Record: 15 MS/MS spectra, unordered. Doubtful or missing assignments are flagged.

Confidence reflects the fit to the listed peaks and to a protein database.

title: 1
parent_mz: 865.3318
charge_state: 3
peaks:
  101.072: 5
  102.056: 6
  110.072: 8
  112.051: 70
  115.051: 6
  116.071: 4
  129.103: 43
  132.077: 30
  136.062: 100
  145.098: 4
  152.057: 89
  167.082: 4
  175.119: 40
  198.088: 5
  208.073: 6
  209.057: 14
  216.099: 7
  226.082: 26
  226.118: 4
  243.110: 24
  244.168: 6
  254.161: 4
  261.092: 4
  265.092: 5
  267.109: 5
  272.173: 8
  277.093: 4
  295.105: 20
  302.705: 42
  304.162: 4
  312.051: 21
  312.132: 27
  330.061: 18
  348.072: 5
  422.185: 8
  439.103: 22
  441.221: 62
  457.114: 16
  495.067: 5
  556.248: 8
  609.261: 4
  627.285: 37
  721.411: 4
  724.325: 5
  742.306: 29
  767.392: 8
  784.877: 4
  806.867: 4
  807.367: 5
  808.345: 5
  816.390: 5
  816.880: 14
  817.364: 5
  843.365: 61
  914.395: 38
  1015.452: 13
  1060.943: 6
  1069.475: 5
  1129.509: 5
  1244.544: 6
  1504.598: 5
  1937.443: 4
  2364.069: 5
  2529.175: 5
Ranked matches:
* NQS[+79.9663]GSS[+79.9663]QIKMEDNTATDADHER, toss-up
* NQS[+79.9663]GS[+79.9663]SQIKMEDNTATDADHER, toss-up
* NQSGS[+79.9663]S[+79.9663]QIKMEDNTATDADHER, long shot
Too few site-determining ions to place the modification firmly.
Organism: Neurospora crassa
Assignments under the best match:
441.221	y(3)+
843.365	y(7)+
175.119	y(1)+
914.395	y(8)+
627.285	y(5)+
742.306	y(6)+
312.132	b(3)-H3PO4+
226.082	b(2)-NH3+
243.110	b(2)+
1015.452	y(9)+
556.248	y(4)+
422.185	y(7)++
110.072	Imm-H
102.056	Imm-E
101.072	Imm-Q
808.345	y(14)-NH3++
1504.598	y(13)+
304.162	y(2)+

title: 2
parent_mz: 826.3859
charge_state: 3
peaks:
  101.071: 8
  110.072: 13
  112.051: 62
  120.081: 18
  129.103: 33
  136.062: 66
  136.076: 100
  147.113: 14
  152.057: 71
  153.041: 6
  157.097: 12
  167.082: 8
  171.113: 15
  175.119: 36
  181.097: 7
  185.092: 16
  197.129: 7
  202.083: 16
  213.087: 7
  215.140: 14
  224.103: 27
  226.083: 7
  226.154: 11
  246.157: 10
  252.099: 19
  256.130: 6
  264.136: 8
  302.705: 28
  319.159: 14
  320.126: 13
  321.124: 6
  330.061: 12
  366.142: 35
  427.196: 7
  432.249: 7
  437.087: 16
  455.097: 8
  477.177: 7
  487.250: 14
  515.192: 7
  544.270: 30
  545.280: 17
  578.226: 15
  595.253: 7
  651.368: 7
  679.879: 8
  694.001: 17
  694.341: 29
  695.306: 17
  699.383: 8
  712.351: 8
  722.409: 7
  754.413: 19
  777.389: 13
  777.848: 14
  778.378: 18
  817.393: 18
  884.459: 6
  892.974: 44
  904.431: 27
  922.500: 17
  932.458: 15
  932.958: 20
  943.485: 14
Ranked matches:
* [-17.0265]-QS[+79.9663]ANQTPSNQGPGPKPAPIGPAGDK, near certain
Calculated monoisotopic mass: 2476.1384 Da
Organism: Neurospora crassa
Assignments:
892.974	y(19)++
366.142	b(4)-H3PO4+
129.103	y(1)-H2O+
544.270	y(6)+
252.099	b(3)-H3PO4+
754.413	y(8)+
922.500	y(10)+
487.250	y(5)+
943.485	y(20)++
147.113	y(1)+
319.159	y(3)+
101.071	Imm-Q
679.879	y(15)++
595.253	b(6)-H3PO4+
651.368	y(14)++
427.196	int(PSNQ)
884.459	y(19)-NH3++

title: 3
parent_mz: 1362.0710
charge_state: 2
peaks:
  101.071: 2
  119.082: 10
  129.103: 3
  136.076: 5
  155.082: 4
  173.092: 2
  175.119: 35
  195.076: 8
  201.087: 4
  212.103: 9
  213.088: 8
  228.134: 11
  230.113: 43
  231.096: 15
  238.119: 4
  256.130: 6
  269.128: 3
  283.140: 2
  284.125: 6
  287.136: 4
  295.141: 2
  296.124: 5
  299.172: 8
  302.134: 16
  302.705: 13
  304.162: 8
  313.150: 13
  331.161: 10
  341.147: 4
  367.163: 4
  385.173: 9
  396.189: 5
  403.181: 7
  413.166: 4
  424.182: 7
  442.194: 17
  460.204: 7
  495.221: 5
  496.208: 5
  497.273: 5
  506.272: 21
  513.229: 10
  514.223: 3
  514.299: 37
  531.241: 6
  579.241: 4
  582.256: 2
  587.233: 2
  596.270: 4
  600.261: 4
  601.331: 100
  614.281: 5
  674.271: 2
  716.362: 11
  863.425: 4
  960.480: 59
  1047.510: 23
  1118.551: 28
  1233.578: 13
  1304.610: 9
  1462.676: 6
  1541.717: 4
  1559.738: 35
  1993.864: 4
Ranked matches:
* TQTEATSDS[+79.9663]YPGTADASPFDSPLER, toss-up
* TQTEATS[+79.9663]DSYPGTADASPFDSPLER, long shot
* TQTEAT[+79.9663]SDSYPGTADASPFDSPLER, long shot
Too few site-determining ions to place the modification firmly.
Organism: Neurospora crassa
Assignments under the best match:
601.331	y(5)+
960.480	y(8)+
230.113	b(2)+
514.299	y(4)+
1559.738	y(15)+
175.119	y(1)+
1118.551	y(10)+
1047.510	y(9)+
442.194	b(4)-H2O+
302.134	int(TEA)
231.096	int(TE)
313.150	b(3)-H2O+
1233.578	y(11)+
716.362	y(6)+
331.161	b(3)+
513.229	b(5)-H2O+
212.103	b(2)-H2O+
1304.610	y(12)+
304.162	y(2)+
213.088	b(2)-NH3+
460.204	b(4)+
403.181	int(TEAT)
256.130	int(PGT)
531.241	b(5)+
284.125	int(TEA-H2O)
1462.676	y(14)+
497.273	y(4)-NH3+
614.281	b(6)-H2O+
136.076	Imm-Y
287.136	y(2)-NH3+
1541.717	y(15)-H2O+
238.119	int(PGT-H2O)
155.082	int(PG)
201.087	int(EA)
1993.864	y(19)-H3PO4+
863.425	y(7)+
173.092	int(AT)
101.071	Imm-Q

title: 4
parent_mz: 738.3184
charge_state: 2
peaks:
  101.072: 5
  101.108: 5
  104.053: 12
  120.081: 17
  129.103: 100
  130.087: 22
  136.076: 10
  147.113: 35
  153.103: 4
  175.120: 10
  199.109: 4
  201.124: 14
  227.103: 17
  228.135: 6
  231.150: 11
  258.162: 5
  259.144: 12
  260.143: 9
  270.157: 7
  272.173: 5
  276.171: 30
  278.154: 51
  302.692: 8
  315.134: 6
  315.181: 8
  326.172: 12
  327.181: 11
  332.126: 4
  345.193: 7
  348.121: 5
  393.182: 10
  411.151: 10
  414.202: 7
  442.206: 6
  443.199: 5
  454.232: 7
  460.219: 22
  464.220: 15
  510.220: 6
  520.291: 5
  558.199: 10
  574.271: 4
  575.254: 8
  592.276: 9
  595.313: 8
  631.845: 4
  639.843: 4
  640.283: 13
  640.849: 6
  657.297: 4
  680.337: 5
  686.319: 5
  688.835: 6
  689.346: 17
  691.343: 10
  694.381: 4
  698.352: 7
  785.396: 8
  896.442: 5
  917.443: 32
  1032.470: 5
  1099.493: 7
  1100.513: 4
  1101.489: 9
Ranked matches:
* KFS[+79.9663]DPEVQADMK isolated at M+1, very likely
Calculated monoisotopic mass: 1473.6211 Da
Assignments:
129.103	y(1)-H2O+
278.154	y(2)+
147.113	y(1)+
917.443	y(8)+
276.171	b(2)+
460.219	b(4)-H3PO4+
130.087	y(1)-NH3+
227.103	int(PE)
120.081	Imm-F
464.220	y(4)+
259.144	b(2)-NH3+
326.172	int(PEV)
104.053	Imm-M
558.199	b(4)+
691.343	y(6)+
393.182	y(3)+
260.143	y(2)-H2O+
592.276	y(5)+
1101.489	y(10)-H3PO4+
575.254	y(5)-NH3+
454.232	int(PEVQ)
414.202	int(VQAD)
345.193	b(3)-H3PO4+
228.135	int(VQ)
688.835	precursor-H3PO4++
101.072	Imm-Q
258.162	b(2)-H2O+
686.319	b(6)-H3PO4+
101.108	a(1)+
1032.470	y(9)+
199.109	int(PE-CO)
574.271	y(5)-H2O+

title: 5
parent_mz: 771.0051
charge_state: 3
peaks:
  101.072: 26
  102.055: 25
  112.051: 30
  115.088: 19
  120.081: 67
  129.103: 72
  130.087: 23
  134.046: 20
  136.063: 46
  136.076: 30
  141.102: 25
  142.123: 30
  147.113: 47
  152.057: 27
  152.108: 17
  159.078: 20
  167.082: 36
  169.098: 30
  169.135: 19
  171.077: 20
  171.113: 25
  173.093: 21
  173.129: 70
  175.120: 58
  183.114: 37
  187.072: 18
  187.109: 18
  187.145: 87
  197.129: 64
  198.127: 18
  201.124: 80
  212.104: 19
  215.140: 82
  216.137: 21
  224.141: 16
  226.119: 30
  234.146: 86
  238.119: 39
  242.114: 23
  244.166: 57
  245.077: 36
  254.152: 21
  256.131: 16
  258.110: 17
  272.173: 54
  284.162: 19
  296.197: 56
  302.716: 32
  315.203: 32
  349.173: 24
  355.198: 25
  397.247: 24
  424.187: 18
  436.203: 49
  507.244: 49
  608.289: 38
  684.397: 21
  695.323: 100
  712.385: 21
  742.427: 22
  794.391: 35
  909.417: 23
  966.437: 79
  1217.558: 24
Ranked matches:
* LTVTLDS[+79.9663]PATS[+79.9663]VGDVSTASDSK, toss-up
* LTVTLDS[+79.9663]PAT[+79.9663]SVGDVSTASDSK, long shot
* LTVTLDSPAT[+79.9663]S[+79.9663]VGDVSTASDSK, long shot
Too few site-determining ions to place the modification firmly.
Organism: Neurospora crassa
Assignments under the best match:
695.323	y(7)+
187.145	a(2)+
234.146	y(2)+
215.140	b(2)+
966.437	y(10)+
129.103	y(1)-H2O+
197.129	b(2)-H2O+
296.197	b(3)-H2O+
507.244	y(5)+
436.203	y(4)+
147.113	y(1)+
608.289	y(6)+
794.391	y(8)+
397.247	b(4)-H2O+
349.173	y(3)+
130.087	y(1)-NH3+
909.417	y(9)+
216.137	y(2)-H2O+
712.385	b(7)-H3PO4+

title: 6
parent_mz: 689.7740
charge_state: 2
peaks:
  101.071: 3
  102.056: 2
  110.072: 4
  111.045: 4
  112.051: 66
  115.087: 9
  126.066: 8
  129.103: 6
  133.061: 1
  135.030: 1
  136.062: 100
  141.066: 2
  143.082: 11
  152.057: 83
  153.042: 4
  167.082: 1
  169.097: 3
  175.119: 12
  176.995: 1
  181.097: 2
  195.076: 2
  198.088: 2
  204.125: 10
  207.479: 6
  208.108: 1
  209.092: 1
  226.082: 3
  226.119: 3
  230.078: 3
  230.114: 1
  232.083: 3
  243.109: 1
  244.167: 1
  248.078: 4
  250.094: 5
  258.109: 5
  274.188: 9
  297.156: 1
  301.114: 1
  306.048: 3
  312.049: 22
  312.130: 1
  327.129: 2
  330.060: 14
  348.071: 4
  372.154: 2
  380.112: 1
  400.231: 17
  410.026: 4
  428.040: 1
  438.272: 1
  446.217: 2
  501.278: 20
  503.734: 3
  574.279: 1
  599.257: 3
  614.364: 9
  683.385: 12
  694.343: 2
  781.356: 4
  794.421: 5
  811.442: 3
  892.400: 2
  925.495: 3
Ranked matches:
* AADNQS[+79.9663]LTGS[+79.9663]VR, very likely
Calculated monoisotopic mass: 1377.5327 Da
Organism: Neurospora crassa
Assignments:
501.278	y(5)-H3PO4+
400.231	y(4)-H3PO4+
175.119	y(1)+
143.082	b(2)+
274.188	y(2)+
614.364	y(6)-H3PO4+
115.087	a(2)+
258.109	b(3)+
781.356	y(7)-H3PO4+
101.071	Imm-Q
599.257	y(5)+
372.154	b(4)+
230.114	a(3)+

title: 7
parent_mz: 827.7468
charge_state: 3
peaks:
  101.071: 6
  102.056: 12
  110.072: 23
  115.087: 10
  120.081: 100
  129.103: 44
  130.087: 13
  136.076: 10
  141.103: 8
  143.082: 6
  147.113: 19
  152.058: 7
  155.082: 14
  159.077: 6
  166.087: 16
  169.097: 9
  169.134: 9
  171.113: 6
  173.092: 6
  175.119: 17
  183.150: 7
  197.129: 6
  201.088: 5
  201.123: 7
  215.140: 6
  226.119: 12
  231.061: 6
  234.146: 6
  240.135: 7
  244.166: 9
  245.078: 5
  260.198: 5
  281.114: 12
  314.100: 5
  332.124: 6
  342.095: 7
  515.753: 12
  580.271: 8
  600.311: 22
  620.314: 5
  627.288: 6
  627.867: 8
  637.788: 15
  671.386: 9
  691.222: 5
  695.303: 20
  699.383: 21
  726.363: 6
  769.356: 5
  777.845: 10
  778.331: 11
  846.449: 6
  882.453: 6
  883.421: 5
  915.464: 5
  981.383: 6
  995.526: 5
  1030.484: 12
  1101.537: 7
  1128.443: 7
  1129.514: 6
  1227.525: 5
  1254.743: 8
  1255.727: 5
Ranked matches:
* AAS[+79.9663]NARSEGGFVPGATYHVGVLLK, toss-up
* AASNARS[+79.9663]EGGFVPGATYHVGVLLK, toss-up
Too few site-determining ions to place the modification firmly.
Organism: Neurospora crassa
Assignments under the best match:
120.081	Imm-F
129.103	y(1)-H2O+
110.072	Imm-H
147.113	y(1)+
130.087	y(1)-NH3+
1030.484	b(11)-H3PO4+
226.119	int(PGA)
102.056	Imm-E
115.087	a(2)+
136.076	Imm-Y
627.867	y(12)++
1128.443	b(11)+
627.288	int(PGATYH)
143.082	b(2)+
981.383	b(10)+
769.356	b(8)-H3PO4+
260.198	y(2)+
1227.525	b(12)+

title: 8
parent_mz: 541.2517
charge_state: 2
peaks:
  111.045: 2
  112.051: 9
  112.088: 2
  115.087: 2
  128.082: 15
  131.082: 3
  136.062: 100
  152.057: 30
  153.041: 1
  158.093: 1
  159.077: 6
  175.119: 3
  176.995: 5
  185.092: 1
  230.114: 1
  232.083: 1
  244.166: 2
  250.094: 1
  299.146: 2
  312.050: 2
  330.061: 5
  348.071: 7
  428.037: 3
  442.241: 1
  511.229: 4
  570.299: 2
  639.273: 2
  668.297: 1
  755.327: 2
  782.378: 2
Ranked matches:
* SAAPSAATT[+79.9663]PK, toss-up
* SAAPSAAT[+79.9663]TPK, long shot
Too few site-determining ions to place the modification firmly.
Organism: Neurospora crassa
Assignments under the best match:
159.077	b(2)+
131.082	a(2)+
244.166	y(2)+
755.327	y(7)+
230.114	b(3)+
668.297	y(6)+

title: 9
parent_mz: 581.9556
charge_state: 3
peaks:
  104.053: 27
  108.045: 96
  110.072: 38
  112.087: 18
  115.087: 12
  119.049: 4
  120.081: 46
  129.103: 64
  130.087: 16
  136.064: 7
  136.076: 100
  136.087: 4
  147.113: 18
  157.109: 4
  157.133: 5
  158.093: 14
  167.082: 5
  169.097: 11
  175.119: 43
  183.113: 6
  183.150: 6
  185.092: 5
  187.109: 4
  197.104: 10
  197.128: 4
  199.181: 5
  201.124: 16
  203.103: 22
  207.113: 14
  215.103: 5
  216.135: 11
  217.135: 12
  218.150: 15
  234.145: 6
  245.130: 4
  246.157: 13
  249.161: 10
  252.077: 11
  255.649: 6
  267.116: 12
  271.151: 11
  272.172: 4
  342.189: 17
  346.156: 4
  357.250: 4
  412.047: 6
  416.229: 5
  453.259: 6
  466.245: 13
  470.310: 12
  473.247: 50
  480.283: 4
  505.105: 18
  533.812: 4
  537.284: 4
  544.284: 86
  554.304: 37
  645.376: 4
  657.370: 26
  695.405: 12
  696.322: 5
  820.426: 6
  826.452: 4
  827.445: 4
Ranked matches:
* SKS[+79.9663]PSLLMYLAGGRPS, toss-up
* SKSPS[+79.9663]LLMYLAGGRPS, long shot
* S[+79.9663]KSPSLLMYLAGGRPS, long shot
Too few site-determining ions to place the modification firmly.
Organism: Neurospora crassa
Assignments under the best match:
136.076	Imm-Y
544.284	y(6)+
473.247	y(5)+
104.053	Imm-M
657.370	y(7)+
203.103	y(2)+
112.087	Imm-R-NH3
342.189	int(AGGR)
695.405	b(7)-H3PO4+
271.151	int(GGR)
216.135	b(2)+
820.426	y(8)+
416.229	y(4)+
185.092	y(2)-H2O+
826.452	b(8)-H3PO4+

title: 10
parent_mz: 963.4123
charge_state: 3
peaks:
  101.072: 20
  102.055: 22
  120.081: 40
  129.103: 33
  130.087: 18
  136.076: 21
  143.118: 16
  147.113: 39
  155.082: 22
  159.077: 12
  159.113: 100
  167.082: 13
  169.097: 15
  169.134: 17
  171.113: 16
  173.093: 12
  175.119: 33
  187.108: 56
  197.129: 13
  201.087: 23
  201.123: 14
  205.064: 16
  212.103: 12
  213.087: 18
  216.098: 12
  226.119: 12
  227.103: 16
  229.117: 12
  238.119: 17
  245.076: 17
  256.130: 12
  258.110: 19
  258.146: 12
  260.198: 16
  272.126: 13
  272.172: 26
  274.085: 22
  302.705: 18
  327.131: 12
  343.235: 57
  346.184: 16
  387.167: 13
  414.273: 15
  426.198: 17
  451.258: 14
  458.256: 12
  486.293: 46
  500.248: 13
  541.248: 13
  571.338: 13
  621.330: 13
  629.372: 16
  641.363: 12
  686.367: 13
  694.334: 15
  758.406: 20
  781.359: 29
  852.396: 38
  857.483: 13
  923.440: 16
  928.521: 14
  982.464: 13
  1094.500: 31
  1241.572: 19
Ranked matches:
* M[+15.9949]GS[+79.9663]ITAFGATSNSPGTAFGNAASNSFGGGR, long shot
* M[+15.9949]GSIT[+79.9663]AFGATSNSPGTAFGNAASNSFGGGR, long shot
* M[+15.9949]GSITAFGATSNS[+79.9663]PGTAFGNAASNSFGGGR, long shot
Too few site-determining ions to place the modification firmly.
Assignments under the best match:
120.081	Imm-F
852.396	y(9)+
175.119	y(1)+
1094.500	y(12)+
781.359	y(8)+
274.085	b(3)-H3PO4+
1241.572	y(13)+
238.119	int(PGT-H2O)
923.440	y(10)+
346.184	y(4)+
205.064	b(2)+
694.334	y(7)+
387.167	b(4)-H3PO4+
256.130	int(PGT)

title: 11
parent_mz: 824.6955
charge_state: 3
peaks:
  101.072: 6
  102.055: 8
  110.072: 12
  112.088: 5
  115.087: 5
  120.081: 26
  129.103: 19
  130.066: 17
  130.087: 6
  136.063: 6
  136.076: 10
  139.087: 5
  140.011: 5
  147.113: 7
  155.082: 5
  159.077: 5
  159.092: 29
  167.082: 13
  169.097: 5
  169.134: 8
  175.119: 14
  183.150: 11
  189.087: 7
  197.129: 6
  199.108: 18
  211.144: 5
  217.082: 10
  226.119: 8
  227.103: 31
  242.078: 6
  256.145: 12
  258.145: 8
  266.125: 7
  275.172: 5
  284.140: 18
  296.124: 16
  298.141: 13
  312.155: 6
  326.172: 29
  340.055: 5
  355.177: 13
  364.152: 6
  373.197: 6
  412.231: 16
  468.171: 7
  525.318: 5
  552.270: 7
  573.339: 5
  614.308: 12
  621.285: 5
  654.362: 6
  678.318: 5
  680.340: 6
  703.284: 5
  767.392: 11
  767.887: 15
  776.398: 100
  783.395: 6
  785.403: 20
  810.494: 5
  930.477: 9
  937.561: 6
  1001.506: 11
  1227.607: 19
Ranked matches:
* DGS[+79.9663]PEPLDPWAPEAFEEIHQK, near certain
Calculated monoisotopic mass: 2471.0682 Da
Organism: Neurospora crassa
Assignments:
326.172	int(PLD)
159.092	Imm-W
120.081	Imm-F
129.103	y(1)-H2O+
1227.607	y(10)+
412.231	y(3)+
298.141	int(APE)
355.177	int(PWA)
110.072	Imm-H
614.308	y(10)++
1001.506	y(8)+
930.477	y(7)+
258.145	y(2)-NH3+
102.055	Imm-E
552.270	int(PEPLD)
147.113	y(1)+
468.171	b(5)-H3PO4+
242.078	b(3)-H3PO4+
783.395	y(6)+
680.340	int(PLDPWA)
130.087	y(1)-NH3+
654.362	y(5)+
101.072	Imm-Q
525.318	y(4)+
275.172	y(2)+
340.055	b(3)+
678.318	b(7)-H3PO4+

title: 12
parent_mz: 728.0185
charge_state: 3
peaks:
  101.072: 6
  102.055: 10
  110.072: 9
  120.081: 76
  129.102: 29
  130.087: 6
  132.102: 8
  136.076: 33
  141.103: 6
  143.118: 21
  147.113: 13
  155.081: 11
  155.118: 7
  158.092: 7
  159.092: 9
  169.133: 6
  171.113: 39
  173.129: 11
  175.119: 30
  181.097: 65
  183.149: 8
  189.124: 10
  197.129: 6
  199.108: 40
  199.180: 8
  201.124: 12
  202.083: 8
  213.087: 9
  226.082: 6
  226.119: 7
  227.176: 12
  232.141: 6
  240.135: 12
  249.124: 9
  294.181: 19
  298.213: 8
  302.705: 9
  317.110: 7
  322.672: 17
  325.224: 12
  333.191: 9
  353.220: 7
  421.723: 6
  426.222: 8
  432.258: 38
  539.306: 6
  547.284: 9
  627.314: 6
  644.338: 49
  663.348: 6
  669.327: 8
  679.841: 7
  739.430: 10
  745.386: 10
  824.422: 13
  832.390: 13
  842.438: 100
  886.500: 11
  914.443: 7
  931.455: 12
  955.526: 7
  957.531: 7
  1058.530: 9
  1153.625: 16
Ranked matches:
* GLSINS[+79.9663]DYVPTLPTPDLSGR, toss-up
* GLS[+79.9663]INSDYVPTLPTPDLSGR, toss-up
Too few site-determining ions to place the modification firmly.
Organism: Neurospora crassa
Assignments under the best match:
842.438	y(8)+
181.097	int(PT-H2O)
644.338	y(6)+
199.108	int(PT)
171.113	b(2)+
432.258	y(4)+
136.076	Imm-Y
175.119	y(1)+
143.118	a(2)+
322.672	y(6)++
1153.625	y(11)+
824.422	y(8)-H2O+
832.390	b(8)-H3PO4+
201.124	int(LS)
931.455	b(9)-H3PO4+
240.135	b(3)-H2O+
173.129	int(LS-CO)
745.386	y(7)+
213.087	int(PD)
547.284	y(5)+
669.327	b(7)-H3PO4+
353.220	b(4)-H2O+
158.092	y(1)-NH3+
955.526	y(9)+
169.133	int(VP-CO)
232.141	y(2)+
421.723	y(8)++
197.129	int(VP)
627.314	y(6)-NH3+

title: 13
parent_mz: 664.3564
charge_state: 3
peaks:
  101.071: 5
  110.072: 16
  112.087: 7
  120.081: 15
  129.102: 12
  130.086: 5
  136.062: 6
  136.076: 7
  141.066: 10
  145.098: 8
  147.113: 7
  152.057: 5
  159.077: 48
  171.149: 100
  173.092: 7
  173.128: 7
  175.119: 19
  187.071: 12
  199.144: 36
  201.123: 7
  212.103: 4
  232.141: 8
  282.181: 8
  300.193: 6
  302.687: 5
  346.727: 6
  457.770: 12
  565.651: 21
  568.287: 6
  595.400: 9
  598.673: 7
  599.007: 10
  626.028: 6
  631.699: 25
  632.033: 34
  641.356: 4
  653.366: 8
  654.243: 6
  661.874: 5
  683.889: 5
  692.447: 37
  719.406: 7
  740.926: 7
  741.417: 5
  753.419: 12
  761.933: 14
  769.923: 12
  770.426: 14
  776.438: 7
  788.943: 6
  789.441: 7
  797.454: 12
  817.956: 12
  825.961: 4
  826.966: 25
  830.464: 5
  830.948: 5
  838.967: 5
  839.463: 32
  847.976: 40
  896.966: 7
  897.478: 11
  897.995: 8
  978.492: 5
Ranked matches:
* VVTASIQRPNLS[+79.9663]GRLSGR, toss-up
* VVTASIQRPNLSGRLS[+79.9663]GR, toss-up
Too few site-determining ions to place the modification firmly.
Organism: Neurospora crassa
Assignments under the best match:
171.149	a(2)+
847.976	y(16)-H3PO4++
199.144	b(2)+
632.033	precursor-H3PO4+++ 13C
631.699	precursor-H3PO4+++
175.119	y(1)+
761.933	y(14)-H3PO4++
797.454	y(15)-H3PO4++
653.366	b(13)-H3PO4++
232.141	y(2)+
282.181	b(3)-H2O+
112.087	Imm-R-NH3
896.966	y(16)++
300.193	b(3)+
661.874	y(12)-H3PO4++
101.071	Imm-Q

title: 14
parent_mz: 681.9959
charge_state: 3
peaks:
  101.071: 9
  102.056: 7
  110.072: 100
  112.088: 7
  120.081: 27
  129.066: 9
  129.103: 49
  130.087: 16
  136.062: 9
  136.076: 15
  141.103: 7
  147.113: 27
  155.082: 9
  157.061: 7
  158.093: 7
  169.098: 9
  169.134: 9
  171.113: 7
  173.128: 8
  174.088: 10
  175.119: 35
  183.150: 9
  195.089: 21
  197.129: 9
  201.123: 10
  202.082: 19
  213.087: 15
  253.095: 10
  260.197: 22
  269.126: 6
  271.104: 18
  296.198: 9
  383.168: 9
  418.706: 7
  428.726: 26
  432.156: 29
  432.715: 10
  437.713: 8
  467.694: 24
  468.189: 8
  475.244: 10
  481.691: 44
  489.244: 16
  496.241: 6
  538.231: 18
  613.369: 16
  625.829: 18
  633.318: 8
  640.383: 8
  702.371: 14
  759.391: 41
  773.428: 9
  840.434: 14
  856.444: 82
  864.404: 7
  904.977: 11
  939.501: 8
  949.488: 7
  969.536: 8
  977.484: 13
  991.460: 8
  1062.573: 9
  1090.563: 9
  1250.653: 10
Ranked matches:
* HGS[+79.9663]TDREVLLPGGGLNWR, likely
* HGST[+79.9663]DREVLLPGGGLNWR, long shot
Too few site-determining ions to place the modification firmly.
Organism: Neurospora crassa
Assignments under the best match:
110.072	Imm-H
856.444	y(8)+
481.691	b(8)++
759.391	y(7)+
175.119	y(1)+
432.156	b(7)++
428.726	y(8)++
195.089	b(2)+
538.231	b(9)++
489.244	b(9)-H3PO4++
702.371	y(6)+
977.484	b(9)-H3PO4+
904.977	y(17)-H3PO4++
475.244	y(3)+
155.082	int(PG)
383.168	b(7)-H3PO4++
1090.563	b(10)-H3PO4+
969.536	y(9)+
102.056	Imm-E
864.404	b(8)-H3PO4+
171.113	int(GL)
158.093	y(1)-NH3+
112.088	Imm-R-NH3
269.126	int(PGGG)

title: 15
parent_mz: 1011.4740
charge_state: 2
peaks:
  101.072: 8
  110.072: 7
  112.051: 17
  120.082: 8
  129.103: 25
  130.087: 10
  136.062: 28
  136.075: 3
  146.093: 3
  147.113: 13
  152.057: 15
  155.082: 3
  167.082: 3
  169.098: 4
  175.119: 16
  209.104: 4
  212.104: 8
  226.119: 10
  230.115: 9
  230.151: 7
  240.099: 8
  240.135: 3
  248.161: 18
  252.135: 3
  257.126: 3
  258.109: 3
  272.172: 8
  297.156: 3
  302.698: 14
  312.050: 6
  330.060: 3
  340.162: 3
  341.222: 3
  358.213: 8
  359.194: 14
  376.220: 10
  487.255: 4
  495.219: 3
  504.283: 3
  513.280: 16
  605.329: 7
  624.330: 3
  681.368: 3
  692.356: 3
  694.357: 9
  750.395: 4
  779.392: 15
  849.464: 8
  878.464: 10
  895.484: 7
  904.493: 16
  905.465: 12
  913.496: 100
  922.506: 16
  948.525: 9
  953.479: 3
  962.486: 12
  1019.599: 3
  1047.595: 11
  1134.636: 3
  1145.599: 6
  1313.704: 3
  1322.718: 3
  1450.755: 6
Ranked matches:
* STVS[+79.9663]RPAS[+79.9663]VVVSSTQQTK, long shot
* S[+79.9663]TVSRPAS[+79.9663]VVVSSTQQTK, long shot
* ST[+79.9663]VSRPAS[+79.9663]VVVSSTQQTK, long shot
Too few site-determining ions to place the modification firmly.
Organism: Neurospora crassa
Assignments under the best match:
129.103	y(1)-H2O+
248.161	y(2)+
513.280	b(5)-H3PO4+
779.392	y(7)+
359.194	y(3)-NH3+
147.113	y(1)+
962.486	precursor-H3PO4++
376.220	y(3)+
130.087	y(1)-NH3+
878.464	y(8)+
101.072	Imm-Q
358.213	y(3)-H2O+
230.151	y(2)-H2O+
605.329	y(5)+
487.255	y(4)-NH3+
692.356	y(6)+
1313.704	y(13)-H3PO4+
681.368	b(7)-H3PO4+
504.283	y(4)+

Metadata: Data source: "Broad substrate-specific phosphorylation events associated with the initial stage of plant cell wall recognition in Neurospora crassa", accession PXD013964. Species sampled: Neurospora crassa. For digestion, trypsin was used. Spectrometer: Q Exactive.